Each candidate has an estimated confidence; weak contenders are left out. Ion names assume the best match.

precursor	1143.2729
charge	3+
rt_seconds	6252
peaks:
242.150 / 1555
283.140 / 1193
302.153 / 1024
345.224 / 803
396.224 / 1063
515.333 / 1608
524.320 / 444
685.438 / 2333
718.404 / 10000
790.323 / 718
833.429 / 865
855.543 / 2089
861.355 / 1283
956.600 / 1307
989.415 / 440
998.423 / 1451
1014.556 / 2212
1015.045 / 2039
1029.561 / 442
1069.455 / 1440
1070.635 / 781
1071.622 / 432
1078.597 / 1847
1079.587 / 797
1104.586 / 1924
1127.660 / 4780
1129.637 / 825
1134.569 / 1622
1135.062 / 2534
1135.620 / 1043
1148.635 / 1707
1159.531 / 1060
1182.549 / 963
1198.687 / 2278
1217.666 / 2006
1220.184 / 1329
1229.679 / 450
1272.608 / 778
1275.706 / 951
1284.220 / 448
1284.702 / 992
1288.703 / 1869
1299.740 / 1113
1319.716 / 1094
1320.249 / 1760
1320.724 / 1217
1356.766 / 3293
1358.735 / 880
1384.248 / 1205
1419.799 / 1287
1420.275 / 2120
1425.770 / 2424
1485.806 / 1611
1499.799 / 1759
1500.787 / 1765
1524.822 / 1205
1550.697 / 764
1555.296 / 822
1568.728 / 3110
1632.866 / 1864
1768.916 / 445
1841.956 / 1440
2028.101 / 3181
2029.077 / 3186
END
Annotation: 345.22 -> y3 +LGR | 515.33 -> y5 +GL | 685.44 -> y7 +GL | 855.54 -> y9 +GI | 956.60 -> y10 +T | 1070.64 -> y11 +N | 1127.66 -> y12 +G | 1198.69 -> y13 +A | 1299.74 -> y14 +T | 1356.77 -> y15 +G | 1485.81 -> y16 +E | 1632.87 -> y17 +F | 2028.10 -> y22 | 1014.56 -> y22++ | 1078.60 -> y23++ +K | 1220.18 -> y26++ +GLL | 1284.22 -> y27++ +Q | 1319.72 -> y28++ +A | 1384.25 -> y29++ +E | 1419.80 -> y30++ +A | 1499.80 -> y31++ +C(cam) | 302.15 -> b3 +GMI | 790.32 -> b7 | 861.36 -> b8 +A | 989.42 -> b9 +Q | 1159.53 -> b11 +GL | 1272.61 -> b12 +L | 1275.71 -> y27-NH3++ | 1555.30 -> y32-NH3++ | 242.15 -> internal-IQ | 283.14 -> internal-PGGA | 396.22 -> internal-PGGAI
Assignment: GMIQC(cam)AEAQGLLKPGGAIFEGTAGNTGIGLGLLGR [high]
Calculated monoisotopic mass: 3426.7752 Da | Precursor mass error: +6.3 ppm | Explained intensity: 48% | Backbone bonds with an ion: 22 of 34 | Taxon: Myxococcus xanthus | Observed mass: 3426.797 Da

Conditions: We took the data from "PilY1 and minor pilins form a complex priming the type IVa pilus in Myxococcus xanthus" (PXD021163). The biological material was derived from Myxococcus xanthus DK 1622. Sample conditions: strain: DK1622 derivative. The peptides result from digestion with trypsin. Acquisition was done on Q Exactive.